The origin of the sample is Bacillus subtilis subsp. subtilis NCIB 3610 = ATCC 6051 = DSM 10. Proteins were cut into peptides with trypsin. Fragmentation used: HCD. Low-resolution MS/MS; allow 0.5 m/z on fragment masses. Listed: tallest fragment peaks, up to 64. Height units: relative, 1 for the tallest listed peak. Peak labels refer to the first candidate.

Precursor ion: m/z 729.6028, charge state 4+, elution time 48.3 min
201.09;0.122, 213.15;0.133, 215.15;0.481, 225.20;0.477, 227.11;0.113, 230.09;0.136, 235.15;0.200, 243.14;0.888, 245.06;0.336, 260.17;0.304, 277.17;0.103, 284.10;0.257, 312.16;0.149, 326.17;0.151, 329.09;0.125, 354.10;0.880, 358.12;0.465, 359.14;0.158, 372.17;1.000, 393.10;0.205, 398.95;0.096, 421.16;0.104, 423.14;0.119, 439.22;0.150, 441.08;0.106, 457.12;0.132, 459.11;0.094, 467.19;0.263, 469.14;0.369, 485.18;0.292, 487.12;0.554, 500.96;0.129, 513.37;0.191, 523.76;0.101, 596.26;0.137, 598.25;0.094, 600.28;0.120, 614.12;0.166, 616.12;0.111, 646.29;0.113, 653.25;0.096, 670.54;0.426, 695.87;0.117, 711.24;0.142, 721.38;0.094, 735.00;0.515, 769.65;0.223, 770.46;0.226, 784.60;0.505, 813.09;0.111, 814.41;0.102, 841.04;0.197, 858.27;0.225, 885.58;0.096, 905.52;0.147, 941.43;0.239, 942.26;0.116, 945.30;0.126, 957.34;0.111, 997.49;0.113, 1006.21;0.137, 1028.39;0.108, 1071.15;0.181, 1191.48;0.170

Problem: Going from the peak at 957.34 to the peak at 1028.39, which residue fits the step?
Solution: Here the gap is 71.05, a match for alanine (A) with its residue mass of 71.04.

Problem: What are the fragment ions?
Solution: b3 (284.10), y2 (312.16), y3-H2O (423.14), y3 (441.08), y10²⁺ (596.26), y12²⁺ (721.38), y7 (858.27), y16²⁺ (941.43), y8 (957.34), y9 (1028.39), y18²⁺ (1071.15), y10 (1191.48)

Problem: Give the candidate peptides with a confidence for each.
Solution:
* GIIVNDYMQTEIPHIYAVGEC(cam)AEHR	0.99

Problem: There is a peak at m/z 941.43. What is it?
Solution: It is y16²⁺ at m/z 941.43: the last 16 residues (TEIPHIYAVGECAEHR), charge 2+.